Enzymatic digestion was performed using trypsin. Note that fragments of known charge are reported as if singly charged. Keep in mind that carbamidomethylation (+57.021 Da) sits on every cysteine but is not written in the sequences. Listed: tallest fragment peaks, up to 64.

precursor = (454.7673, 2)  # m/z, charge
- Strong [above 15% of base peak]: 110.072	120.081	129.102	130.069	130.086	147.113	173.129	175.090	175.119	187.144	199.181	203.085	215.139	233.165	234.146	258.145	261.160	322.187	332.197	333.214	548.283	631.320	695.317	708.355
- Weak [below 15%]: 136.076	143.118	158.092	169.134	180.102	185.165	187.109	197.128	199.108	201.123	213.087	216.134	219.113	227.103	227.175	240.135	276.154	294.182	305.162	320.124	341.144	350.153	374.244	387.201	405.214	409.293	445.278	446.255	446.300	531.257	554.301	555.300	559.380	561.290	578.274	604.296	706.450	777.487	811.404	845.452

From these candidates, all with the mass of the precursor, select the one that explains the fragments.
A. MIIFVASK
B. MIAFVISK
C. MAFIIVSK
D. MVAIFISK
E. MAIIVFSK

Choice C, MAFIIVSK.

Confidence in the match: 99%
What each peak is: immonium F at 120.081, y1-H2O at 129.102, y1-NH3 at 130.086, y1 at 147.113, a2 at 175.090, b2 at 203.085, y4-NH3^2 at 215.139, y2-H2O at 216.134, y2 at 234.146, int AFI at 332.197, y3 at 333.214, b3 at 350.153, int FII at 374.244, int AFII at 445.278, parent-NH3^2 at 446.255, y4 at 446.300, y5 at 559.380, y6 at 706.450, y7 at 777.487